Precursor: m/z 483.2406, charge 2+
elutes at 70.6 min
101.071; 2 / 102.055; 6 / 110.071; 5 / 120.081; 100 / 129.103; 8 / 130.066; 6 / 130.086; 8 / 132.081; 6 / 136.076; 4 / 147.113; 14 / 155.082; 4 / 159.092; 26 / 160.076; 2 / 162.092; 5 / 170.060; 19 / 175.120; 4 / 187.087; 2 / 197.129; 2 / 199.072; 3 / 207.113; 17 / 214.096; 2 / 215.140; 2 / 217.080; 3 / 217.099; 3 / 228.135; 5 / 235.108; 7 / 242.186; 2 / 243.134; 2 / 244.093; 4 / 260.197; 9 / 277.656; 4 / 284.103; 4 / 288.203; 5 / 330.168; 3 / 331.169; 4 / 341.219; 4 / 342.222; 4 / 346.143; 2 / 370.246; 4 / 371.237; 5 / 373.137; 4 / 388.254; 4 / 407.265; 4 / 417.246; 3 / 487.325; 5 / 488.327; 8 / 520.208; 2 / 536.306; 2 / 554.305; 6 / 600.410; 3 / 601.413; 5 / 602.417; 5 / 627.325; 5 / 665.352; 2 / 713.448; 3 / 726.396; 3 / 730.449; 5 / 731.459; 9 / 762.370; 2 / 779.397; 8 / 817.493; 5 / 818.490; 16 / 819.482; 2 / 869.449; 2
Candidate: WNEEFLK (99%)
Chemical formula: C46H64N10O13; Precursor mass error: +1.3 ppm; Cleavages seen: 6 of 6; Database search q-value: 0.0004; Protein match: DNA-(apurinic or apyrimidinic site) endonuclease (101739740, A0A8R1WKP2); Order not shown by the fragments: none
What each peak is: {"120.081": "imm F", "159.092": "imm W", "147.113": "y1", "260.197": "y2", "129.103": "y1-H2O", "779.397": "y6", "130.086": "y1-NH3", "102.055": "imm E", "373.137": "int. NEE", "244.093": "int. NE", "284.103": "b2-NH3", "407.265": "y3", "665.352": "y5", "536.306": "y4", "520.208": "int. NEEF", "242.186": "y2-H2O", "762.370": "y6-NH3"}

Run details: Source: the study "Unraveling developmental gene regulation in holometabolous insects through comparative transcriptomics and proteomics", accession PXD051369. Taxonomy: Bombyx mori. Sample details: material: whole animal; time: pupa, day 3 post-pupation; stage: pupa. The digesting enzyme was trypsin. Precursors were fragmented using HCD; instrument: Orbitrap Exploris 480.